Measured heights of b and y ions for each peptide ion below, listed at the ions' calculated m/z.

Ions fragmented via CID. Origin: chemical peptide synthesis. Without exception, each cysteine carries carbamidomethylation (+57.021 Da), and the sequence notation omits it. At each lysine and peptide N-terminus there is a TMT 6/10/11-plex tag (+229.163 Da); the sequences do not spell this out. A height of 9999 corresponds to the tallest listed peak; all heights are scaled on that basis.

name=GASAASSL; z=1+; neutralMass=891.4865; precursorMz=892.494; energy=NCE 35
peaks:
287.1917 [600] <b1>;
358.2288 [1700] <b2>;
445.2608 [2900] <b3>;
516.2979 [7299] <b4>;
535.2722 [200] <y6>;
587.3350 [9999] <b5>;
606.3093 [300] <y7>;
674.3671 [9599] <b6>;
761.3991 [9501] <b7>

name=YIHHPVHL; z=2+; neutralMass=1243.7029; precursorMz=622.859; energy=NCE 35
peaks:
269.1608 [3401] <y2>;
368.2292 [400] <y3>;
390.7213 [800] <b4 2+>;
393.2336 [400] <b1>;
439.2477 [300] <b5 2+>;
465.2820 [3999] <y4>;
488.7820 [2600] <b6 2+>;
506.3176 [1000] <b2>;
557.3114 [9999] <b7 2+>;
602.3409 [900] <y5>;
643.3765 [2800] <b3>;
739.3998 [300] <y6>;
780.4354 [7499] <b4>;
852.4839 [200] <y7>;
877.4882 [200] <b5>;
976.5566 [4499] <b6>

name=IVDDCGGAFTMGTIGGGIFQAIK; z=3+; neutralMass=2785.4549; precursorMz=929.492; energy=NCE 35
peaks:
343.2543 [600] <b1>;
376.2757 [9999] <y1>;
442.3227 [800] <b2>;
474.8076 [400] <y6 2+>;
489.3598 [4599] <y2>;
503.3184 [200] <y7 2+>;
531.8291 [1000] <y8 2+>;
557.3496 [600] <b3>;
560.3969 [5000] <y3>;
616.8818 [400] <y10 2+>;
667.4057 [1400] <y11 2+>;
672.3766 [1000] <b4>;
688.4555 [3999] <y4>;
695.9164 [1400] <y12 2+>;
761.4366 [600] <y13 2+>;
811.9605 [1800] <y14 2+>;
832.4072 [1400] <b5>;
835.5239 [8398] <y5>;
885.4947 [3601] <y15 2+>;
889.4287 [2400] <b6>;
921.0132 [1800] <y16 2+>;
946.4501 [1200] <b7>;
948.6080 [1800] <y6>;
949.5240 [1200] <y17 2+>;
978.0347 [1400] <y18 2+>;
1005.6295 [2400] <y7>;
1017.4872 [2600] <b8>;
1058.0500 [1200] <y19 2+>;
1062.6509 [3401] <y8>;
1115.5635 [1200] <y20 2+>;
1119.6724 [8998] <y9>;
1164.5557 [4399] <b9>;
1173.0770 [800] <y21 2+>;
1222.6112 [1000] <y22 2+>;
1232.7565 [1000] <y10>;
1265.6034 [1800] <b10>;
1333.8041 [400] <y11>;
1390.8256 [400] <y12>;
1396.6438 [2800] <b11>;
1453.6653 [400] <b12>;
1554.7130 [800] <b13>;
1667.7970 [1999] <b14>;
1724.8185 [400] <b15>;
1951.9456 [200] <b18>

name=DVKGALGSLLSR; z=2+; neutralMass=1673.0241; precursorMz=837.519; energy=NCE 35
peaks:
345.1971 [400] <b1>;
444.2656 [100] <b2>;
521.8367 [100] <b6 2+>;
575.3511 [100] <y5>;
593.8635 [400] <b8 2+>;
615.8902 [200] <y10 2+>;
632.3726 [300] <y6>;
650.4055 [800] <b9 2+>;
665.4244 [9999] <y11 2+>;
706.9475 [600] <b10 2+>;
745.4567 [200] <y7>;
750.4635 [700] <b11 2+>;
801.5234 [600] <b3>;
816.4938 [400] <y8>;
858.5449 [100] <b4>;
873.5153 [700] <y9>;
929.5820 [300] <b5>;
1042.6661 [200] <b6>;
1099.6876 [100] <b7>;
1230.7732 [300] <y10>;
1299.8037 [100] <b9>;
1329.8416 [500] <y11>;
1412.8877 [200] <b10>;
1499.9198 [400] <b11>

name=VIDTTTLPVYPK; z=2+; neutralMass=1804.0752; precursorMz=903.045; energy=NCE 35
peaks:
329.2386 [1000] <b1>;
376.2757 [1200] <y1>;
442.3227 [900] <b2>;
473.3285 [8900] <y2>;
557.3496 [4099] <b3>;
636.3918 [2600] <y3>;
658.3973 [700] <b4>;
735.4603 [200] <y4>;
759.4450 [1100] <b5>;
832.5130 [9999] <y5>;
860.4927 [2300] <b6>;
945.5970 [1500] <y6>;
973.5767 [6201] <b7>;
1046.6448 [800] <y7>;
1070.6295 [200] <b8>;
1147.6924 [600] <y8>;
1169.6979 [1800] <b9>;
1248.7401 [2300] <y9>;
1332.7612 [2199] <b10>;
1363.7671 [600] <y10>;
1476.8511 [700] <y11>

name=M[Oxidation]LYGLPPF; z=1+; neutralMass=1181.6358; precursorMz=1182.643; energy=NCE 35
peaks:
377.2056 [200] <b1>;
490.2897 [500] <b2>;
653.3530 [500] <b3>;
710.3745 [1400] <b4>;
823.4586 [9999] <b5>;
920.5113 [300] <b6>

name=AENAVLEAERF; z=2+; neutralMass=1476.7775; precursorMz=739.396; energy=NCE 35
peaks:
301.2073 [847] <b1>;
322.1874 [847] <y2>;
430.2499 [1017] <b2>;
451.2299 [339] <y3>;
522.2671 [2712] <y4>;
544.2928 [1186] <b3>;
589.2960 [170] <y10 2+>;
615.3300 [2203] <b4>;
651.3097 [339] <y5>;
656.8566 [9999] <b10 2+>;
714.3984 [3388] <b5>;
764.3937 [1017] <y6>;
827.4824 [2203] <b6>;
863.4622 [847] <y7>;
934.4993 [678] <y8>;
956.5250 [3220] <b7>;
1027.5621 [1186] <b8>;
1048.5422 [1526] <y9>;
1156.6047 [1017] <b9>;
1177.5848 [1017] <y10>

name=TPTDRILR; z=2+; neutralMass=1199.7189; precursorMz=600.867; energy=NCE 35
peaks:
175.1190 [392] <y1>;
288.2030 [392] <y2>;
331.2179 [2353] <b1>;
387.2350 [392] <y6 2+>;
401.2871 [1765] <y3>;
428.2707 [588] <b2>;
435.7614 [784] <y7 2+>;
457.2689 [392] <b6 2+>;
513.8109 [4509] <b7 2+>;
529.3184 [784] <b3>;
557.3882 [9999] <y4>;
644.3453 [9608] <b4>;
672.4152 [588] <y5>;
773.4628 [392] <y6>;
800.4464 [392] <b5>;
870.5156 [1568] <y7>;
913.5305 [392] <b6>;
1026.6145 [2353] <b7>

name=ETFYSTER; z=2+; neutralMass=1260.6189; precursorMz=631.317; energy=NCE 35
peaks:
246.6243 [100] <y4 2+>;
304.1616 [600] <y2>;
328.1559 [100] <y5 2+>;
359.2128 [4799] <b1>;
401.6901 [200] <y6 2+>;
405.2092 [1400] <y3>;
452.2140 [500] <y7 2+>;
460.2605 [2300] <b2>;
492.2412 [1400] <y4>;
607.3289 [7597] <b3>;
655.3046 [2199] <y5>;
770.3922 [9198] <b4>;
802.3730 [2800] <y6>;
857.4243 [5800] <b5>;
903.4207 [7900] <y7>;
958.4719 [3300] <b6>;
1087.5145 [9999] <b7>

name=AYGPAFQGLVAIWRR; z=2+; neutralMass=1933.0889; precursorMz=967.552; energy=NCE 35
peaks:
301.2073 [2153] <b1>;
331.2201 [308] <y2>;
457.2902 [769] <y7 2+>;
464.2707 [3383] <b2>;
485.8009 [308] <y8 2+>;
517.2994 [461] <y3>;
521.2921 [3999] <b3>;
549.8302 [308] <y9 2+>;
618.3448 [1230] <b4>;
623.3644 [308] <y10 2+>;
630.3834 [615] <y4>;
689.3820 [3537] <b5>;
701.4205 [615] <y5>;
707.4093 [2153] <y12 2+>;
735.9200 [1230] <y13 2+>;
800.4890 [1077] <y6>;
817.4517 [3691] <y14 2+>;
836.4504 [4306] <b6>;
880.4959 [8769] <b14 2+>;
913.5731 [1999] <y7>;
970.5945 [461] <y8>;
1021.5305 [2153] <b8>;
1098.6531 [1999] <y9>;
1134.6145 [3537] <b9>;
1233.6830 [3230] <b10>;
1245.7214 [1077] <y10>;
1304.7201 [3845] <b11>;
1316.7585 [461] <y11>;
1413.8114 [461] <y12>;
1417.8041 [4152] <b12>;
1470.8329 [923] <y13>;
1603.8834 [1077] <b13>;
1633.8961 [1077] <y14>;
1759.9845 [9999] <b14>

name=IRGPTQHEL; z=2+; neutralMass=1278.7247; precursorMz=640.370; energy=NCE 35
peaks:
343.2543 [200] <b1>;
398.2034 [600] <y3>;
441.7716 [700] <b6 2+>;
499.3554 [500] <b2>;
510.3010 [5800] <b7 2+>;
556.3768 [200] <b3>;
574.8223 [9999] <b8 2+>;
724.3624 [200] <y6>;
754.4773 [300] <b5>;
781.3839 [500] <y7>;
882.5359 [1800] <b6>;
937.4850 [500] <y8>;
1019.5948 [300] <b7>

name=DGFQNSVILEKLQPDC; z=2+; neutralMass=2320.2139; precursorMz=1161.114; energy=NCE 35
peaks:
345.1971 [400] <b1>;
549.2870 [200] <b3>;
677.3456 [300] <b4>;
791.3885 [300] <b5>;
845.4824 [1300] <b11 2+>;
878.4205 [500] <b6>;
902.0245 [2199] <b12 2+>;
960.5085 [200] <y14 2+>;
966.0538 [9999] <b13 2+>;
977.4890 [800] <b7>;
989.0193 [200] <y15 2+>;
989.5287 [900] <y6>;
1014.5801 [200] <b14 2+>;
1072.0936 [5898] <b15 2+>;
1090.5730 [1100] <b8>;
1118.5713 [1200] <y7>;
1203.6571 [600] <b9>;
1231.6554 [700] <y8>;
1332.6997 [900] <b10>;
1344.7395 [600] <y9>;
1443.8079 [200] <y10>;
1530.8398 [300] <y11>;
1644.8828 [100] <y12>;
1689.9576 [200] <b11>;
1803.0416 [200] <b12>;
1931.1002 [300] <b13>;
1977.0312 [500] <y15>

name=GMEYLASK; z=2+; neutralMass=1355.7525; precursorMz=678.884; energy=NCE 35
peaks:
287.1917 [1899] <b1>;
376.2757 [3401] <y1>;
418.2321 [2500] <b2>;
463.3078 [5800] <y2>;
534.3448 [8100] <y3>;
547.2748 [9999] <b3>;
647.4290 [5698] <y4>;
710.3381 [6098] <b4>;
810.4922 [8100] <y5>;
823.4221 [6498] <b5>;
894.4592 [6000] <b6>;
939.5349 [3100] <y6>;
981.4913 [2400] <b7>;
1070.5753 [1600] <y7>